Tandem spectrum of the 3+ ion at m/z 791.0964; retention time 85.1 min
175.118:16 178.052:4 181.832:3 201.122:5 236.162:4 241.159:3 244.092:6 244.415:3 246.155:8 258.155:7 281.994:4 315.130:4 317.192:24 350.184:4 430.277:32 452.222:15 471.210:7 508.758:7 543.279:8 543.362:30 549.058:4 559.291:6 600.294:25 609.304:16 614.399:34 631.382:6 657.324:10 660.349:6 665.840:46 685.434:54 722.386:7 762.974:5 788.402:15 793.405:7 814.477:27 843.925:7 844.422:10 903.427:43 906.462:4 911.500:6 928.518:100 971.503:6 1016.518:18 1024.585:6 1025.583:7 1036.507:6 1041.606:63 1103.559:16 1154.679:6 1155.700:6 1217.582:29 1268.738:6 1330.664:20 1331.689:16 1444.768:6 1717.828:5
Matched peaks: 175.118 [y1]; 246.155 [y2]; 317.192 [y3]; 430.277 [y4]; 543.362 [y5]; 614.399 [y6]; 685.434 [y7]; 814.477 [y8]; 928.518 [y9]; 1041.606 [y10]; 1154.679 [y11]; 1268.738 [y12]; 258.155 [b2]; 559.291 [b5]; 660.349 [b6]; 788.402 [b8]; 903.427 [b9]; 452.222 [b9 2+]; 1016.518 [b10]; 508.758 [b10 2+]; 1103.559 [b11]; 1217.582 [b12]; 609.304 [b12 2+]; 1330.664 [b13]; 665.840 [b13 2+]; 722.386 [b14 2+]; 843.925 [b16 2+]; 971.503 [b19 2+]; 911.500 [y9-NH3]; 1024.585 [y10-NH3]; 350.184 [b7-H2O 2+]; 543.279 [b11-H2O 2+]; 600.294 [b12-H2O 2+]; 657.324 [b13-NH3 2+]; 906.462 [b18-NH3 2+]; 201.122 [LS internal]; 244.092 [NE internal]; 315.130 [NEA internal]; 844.422 [b16 2+ 13C]; 1025.583 [y10-NH3 13C]
Match: RTPGFTGADLSNLLNEAAILAAR, 99%
Mods: none
Precursor mass error: +0.8 ppm
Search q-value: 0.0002
Protein match: ATP-dependent zinc metalloprotease FtsH 3 (ftsH3, P72991)
Measured neutral mass: 2370.267 Da
Residues the ladder does not order: R1-T2, P3-F5, G7-A8

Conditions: The sample was sourced from Synechocystis sp. PCC 6803 substr. GT-S. The study aims to model the structure of the cyanobacterial phycobilisome core and its coupling to the photosystems. Isolated phycobilisome core preparations were cross-linked with an isotope-coded cross-linker, and the cross-links were identified by mass spectrometry. The cross-link restraints were combined with homology modeling. Recorded for this sample: treatment: BS3 chemical cross-linking. Digested with trypsin. Instrument used: Q Exactive HF.